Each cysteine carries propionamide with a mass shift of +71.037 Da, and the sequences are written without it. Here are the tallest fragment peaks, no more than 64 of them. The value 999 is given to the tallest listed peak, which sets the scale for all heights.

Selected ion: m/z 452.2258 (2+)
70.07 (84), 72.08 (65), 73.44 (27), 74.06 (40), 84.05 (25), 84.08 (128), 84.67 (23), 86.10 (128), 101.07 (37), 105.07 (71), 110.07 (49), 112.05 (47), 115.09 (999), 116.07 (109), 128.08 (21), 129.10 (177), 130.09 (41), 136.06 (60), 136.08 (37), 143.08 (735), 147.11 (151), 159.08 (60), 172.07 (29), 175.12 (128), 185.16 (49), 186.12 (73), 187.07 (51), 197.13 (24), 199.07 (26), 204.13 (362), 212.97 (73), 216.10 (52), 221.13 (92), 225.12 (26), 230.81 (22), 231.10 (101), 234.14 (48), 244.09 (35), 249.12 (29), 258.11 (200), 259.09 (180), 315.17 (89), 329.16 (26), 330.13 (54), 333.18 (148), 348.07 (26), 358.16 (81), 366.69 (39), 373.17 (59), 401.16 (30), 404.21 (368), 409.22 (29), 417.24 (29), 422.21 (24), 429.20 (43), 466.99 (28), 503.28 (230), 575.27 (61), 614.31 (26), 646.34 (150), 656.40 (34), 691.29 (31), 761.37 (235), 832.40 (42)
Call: AADE(+14.02)VAEGK
Confidence: probable, 90%
Chemical formula: C37H62N10O16
Monoisotopic mass: 902.4345 Da
Explained intensity: 73%
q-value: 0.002
Species: Bos taurus
Annotated peaks: 72.08 imm(V), 84.05 imm(E-18), 84.08 imm(K-17), 115.09 a2, 129.10 y1-18, 130.09 y1-17, 143.08 b2, 147.11 y1, 159.08 AD-28 internal, 186.12 y2-18, 187.07 AD internal, 204.13 y2, 231.10 DE(+14.02)-28 internal, 258.11 b3, 259.09 DE(+14.02) internal, 315.17 y3-18, 330.13 ADE(+14.02) internal, 333.18 y3, 358.16 DE(+14.02)V internal, 373.17 a4, 401.16 b4, 404.21 y4, 503.28 y5, 646.34 y6, 761.37 y7, 832.40 y8

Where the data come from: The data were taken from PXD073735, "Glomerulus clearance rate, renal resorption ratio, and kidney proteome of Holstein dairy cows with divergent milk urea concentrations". The sample material stems from Bos taurus. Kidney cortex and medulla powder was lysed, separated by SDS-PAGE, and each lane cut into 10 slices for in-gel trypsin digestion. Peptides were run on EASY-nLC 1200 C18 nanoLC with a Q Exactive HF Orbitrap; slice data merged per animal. Sample details: strain: German Holstein; material: kidney cortex and medulla; medium: total mixed ration, 15% crude protein. Proteins were digested with trypsin. The instrument used was Q Exactive HF.